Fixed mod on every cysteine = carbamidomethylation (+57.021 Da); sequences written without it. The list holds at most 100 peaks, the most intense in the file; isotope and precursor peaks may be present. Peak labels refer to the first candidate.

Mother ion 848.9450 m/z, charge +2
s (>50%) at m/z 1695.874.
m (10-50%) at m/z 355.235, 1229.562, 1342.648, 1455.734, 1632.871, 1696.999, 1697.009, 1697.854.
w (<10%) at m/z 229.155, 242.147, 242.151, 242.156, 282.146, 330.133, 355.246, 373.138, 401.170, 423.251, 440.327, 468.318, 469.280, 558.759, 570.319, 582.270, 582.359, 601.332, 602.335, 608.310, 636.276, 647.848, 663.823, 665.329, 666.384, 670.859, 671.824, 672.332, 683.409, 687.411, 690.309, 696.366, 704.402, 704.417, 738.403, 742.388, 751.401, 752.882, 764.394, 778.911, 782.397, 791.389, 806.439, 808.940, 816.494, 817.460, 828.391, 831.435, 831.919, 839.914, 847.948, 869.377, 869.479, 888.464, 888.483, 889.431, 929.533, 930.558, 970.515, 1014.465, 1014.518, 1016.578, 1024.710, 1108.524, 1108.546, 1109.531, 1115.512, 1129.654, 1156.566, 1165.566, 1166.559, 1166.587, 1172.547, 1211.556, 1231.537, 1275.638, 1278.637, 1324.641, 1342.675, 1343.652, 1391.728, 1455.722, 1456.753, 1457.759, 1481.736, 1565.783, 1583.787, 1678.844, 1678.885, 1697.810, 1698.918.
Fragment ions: b2 = 242.151; b3 = 355.235; a4 = 440.327; b4 = 468.318; b6 = 582.359; y6-64 = 601.332; y6-64 isotope = 602.335; y5 = 608.310; y6 = 665.329; b7-17 = 666.384; y12^2+ = 671.824; y12^2+ isotope = 672.332; b7 = 683.409; y7-64 = 764.394; y7 = 828.391; b8 = 869.479; y8 = 1014.465; y10-64 = 1108.546; y9 = 1115.512; y11-64 = 1165.566; y11-64 isotope = 1166.559; y10 = 1172.547; y11-18 = 1211.556; y11 = 1229.562; b12 = 1275.638; y12-18 = 1324.641; y12 = 1342.648; y12 isotope = 1343.652; y13-64 = 1391.728; y13 = 1455.734; y14-18 = 1565.783; y14 = 1583.787
Putative peptide: LQIIGGTWYGGEM(+15.99)KK
How sure: 99%
Modified residues: oxidation on M13
Monoisotopic mass: 1695.8654 Da
Precursor error: +5.9 ppm
Cleavages seen: 11 of 14
Protein match: Phosphoenolpyruvate carboxykinase (ATP) (pckA, A0A3M7TBK3)
Protein positions: 194-208
Order not fixed by the main ion series: G11-E12, M13-K15

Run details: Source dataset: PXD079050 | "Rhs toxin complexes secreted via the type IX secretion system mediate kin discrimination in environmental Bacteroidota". Sample source (organism): Chryseobacterium nematophagum. The study asks how Rhs toxin complexes (RtnA, RtnB, RtnC) of Chryseobacterium nematophagum are secreted and whether secretion depends on the type IX secretion system. Culture supernatant proteins (secretomes) from wild type and a T9SS mutant were compared by label-free proteomics, three replicates each. The sample: material: culture supernatant (secreted proteins); time: overnight culture; extract: TCA precipitation. Digestion enzyme: trypsin. Instrument: timsTOF HT.